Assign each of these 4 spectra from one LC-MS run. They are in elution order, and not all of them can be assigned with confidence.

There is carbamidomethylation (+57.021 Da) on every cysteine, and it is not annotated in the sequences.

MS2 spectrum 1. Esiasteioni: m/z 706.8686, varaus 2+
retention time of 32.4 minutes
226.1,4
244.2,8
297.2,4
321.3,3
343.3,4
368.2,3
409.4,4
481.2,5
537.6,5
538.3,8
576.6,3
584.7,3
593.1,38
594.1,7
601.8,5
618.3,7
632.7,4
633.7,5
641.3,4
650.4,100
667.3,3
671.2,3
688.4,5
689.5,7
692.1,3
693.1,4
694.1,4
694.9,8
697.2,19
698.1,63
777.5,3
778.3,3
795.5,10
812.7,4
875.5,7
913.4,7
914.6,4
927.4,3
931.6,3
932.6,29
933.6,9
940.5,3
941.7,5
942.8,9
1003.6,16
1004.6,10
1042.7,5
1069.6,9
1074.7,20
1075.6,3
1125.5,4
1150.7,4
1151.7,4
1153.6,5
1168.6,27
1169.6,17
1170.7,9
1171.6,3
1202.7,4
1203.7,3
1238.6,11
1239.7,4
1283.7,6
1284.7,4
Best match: IPQAAHQEELDR[+6.0201] (confidence 0.99)
Share of listed intensity explained: 56% | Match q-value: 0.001 | Protein: DNA repair/transcription protein MET18/MMS19 (MET18, P40469) | Taxon: Saccharomyces cerevisiae
Assignments:
b3-H2O 321.3
y3 409.4
b5 481.2
y4 538.3
y10-H2O^2 593.1
y11^2 or y5-NH3 650.4
y5 667.3
prec-H2O^2 698.1
y6-H2O 777.5
y6 795.5
b8 875.5
y7 932.6
y7 iso1 933.6
y8 1003.6
b9 1004.6
y9 1074.7
y9 iso1 1075.6
y10 1202.7
y10 iso1 1203.7

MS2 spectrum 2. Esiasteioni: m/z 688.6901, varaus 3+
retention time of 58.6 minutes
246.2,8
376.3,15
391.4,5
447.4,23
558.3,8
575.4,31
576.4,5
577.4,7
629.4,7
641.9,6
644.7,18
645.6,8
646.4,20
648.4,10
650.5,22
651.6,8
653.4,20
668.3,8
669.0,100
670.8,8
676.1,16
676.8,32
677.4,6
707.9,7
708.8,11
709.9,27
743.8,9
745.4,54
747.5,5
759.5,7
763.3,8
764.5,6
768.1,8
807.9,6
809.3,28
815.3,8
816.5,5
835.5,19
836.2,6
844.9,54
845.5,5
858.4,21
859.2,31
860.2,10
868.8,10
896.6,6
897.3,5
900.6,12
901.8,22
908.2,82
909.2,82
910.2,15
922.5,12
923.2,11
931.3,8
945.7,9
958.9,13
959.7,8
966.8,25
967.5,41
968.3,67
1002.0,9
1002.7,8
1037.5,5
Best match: none found

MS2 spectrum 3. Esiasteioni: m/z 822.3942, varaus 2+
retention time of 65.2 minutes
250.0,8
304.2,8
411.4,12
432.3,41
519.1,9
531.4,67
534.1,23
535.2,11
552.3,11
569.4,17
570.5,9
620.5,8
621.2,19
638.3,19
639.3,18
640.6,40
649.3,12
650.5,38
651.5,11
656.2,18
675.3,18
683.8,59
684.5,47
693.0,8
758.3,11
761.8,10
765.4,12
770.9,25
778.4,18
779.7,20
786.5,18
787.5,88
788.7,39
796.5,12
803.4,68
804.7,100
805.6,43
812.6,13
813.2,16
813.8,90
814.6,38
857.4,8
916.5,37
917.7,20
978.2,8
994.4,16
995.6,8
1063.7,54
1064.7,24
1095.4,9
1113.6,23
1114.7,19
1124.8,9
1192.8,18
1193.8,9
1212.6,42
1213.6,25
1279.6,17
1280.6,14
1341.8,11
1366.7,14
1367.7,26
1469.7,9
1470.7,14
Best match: NYSSEFEHLVQER[+6.0201] (confidence 0.99)
Share of listed intensity explained: 39% | Protein: UDP-N-acetylglucosamine transferase subunit ALG13 (ALG13, P53178) | Taxon: Saccharomyces cerevisiae
Assignments:
a2 250.0
y10^2 640.6
y5 650.5
y5 iso1 651.5
y11^2 683.8
y12^2 765.4
y6 787.5
y6 iso1 788.7
prec-H2O^2 813.8
b7 857.4
y7 916.5
y7 iso1 917.7
b8 994.4
b8 iso1 995.6
y8 1063.7
y8 iso1 1064.7
y9 1192.8
y9 iso1 1193.8
y10 1279.6
y10 iso1 1280.6
y11 1366.7

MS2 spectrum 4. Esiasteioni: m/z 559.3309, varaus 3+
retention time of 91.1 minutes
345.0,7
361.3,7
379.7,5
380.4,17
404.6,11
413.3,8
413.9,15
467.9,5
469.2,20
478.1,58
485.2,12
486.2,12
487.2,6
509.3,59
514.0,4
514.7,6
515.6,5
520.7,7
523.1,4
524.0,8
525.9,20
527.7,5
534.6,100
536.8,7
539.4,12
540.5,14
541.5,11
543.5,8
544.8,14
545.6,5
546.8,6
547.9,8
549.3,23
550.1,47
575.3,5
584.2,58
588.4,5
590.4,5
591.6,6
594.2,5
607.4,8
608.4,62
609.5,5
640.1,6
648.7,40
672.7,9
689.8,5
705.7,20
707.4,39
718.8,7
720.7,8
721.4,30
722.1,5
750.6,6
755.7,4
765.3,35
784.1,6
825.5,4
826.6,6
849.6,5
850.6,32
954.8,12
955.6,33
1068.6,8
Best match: R[+6.0201]VK[+6.0201]TDDEVVLENIK[+6.0201] (confidence 0.90) or R[+6.0201]VK[+6.0201]TDDEVLVENIK[+6.0201] (confidence 0.05)
These differ by one swap of neighbours.
Share of listed intensity explained: 33% | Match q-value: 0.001 | Protein: ATP-dependent DNA helicase PIF1 (PIF1, P07271) | Taxon: Saccharomyces cerevisiae
Assignments for the leading candidate:
y3 380.4
b8-H2O^2 or a4 469.2
b8^2 478.1
y4 509.3
y9-H2O^2 524.0
b10^2 584.2
y10^2 590.4
b11^2 648.7
b12^2 705.7
y6 721.4
b8 955.6

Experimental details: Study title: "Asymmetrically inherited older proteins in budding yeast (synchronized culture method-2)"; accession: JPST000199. Sample organism: Saccharomyces cerevisiae. Experimental condition: run type: fraction series; material: mother cells; time: one synchronized cell cycle from virgin G1 cells; fraction: 5. The digestion used trypsin. Recorded on LTQ Orbitrap. Fragment masses are of low resolution, good to about 0.5 m/z.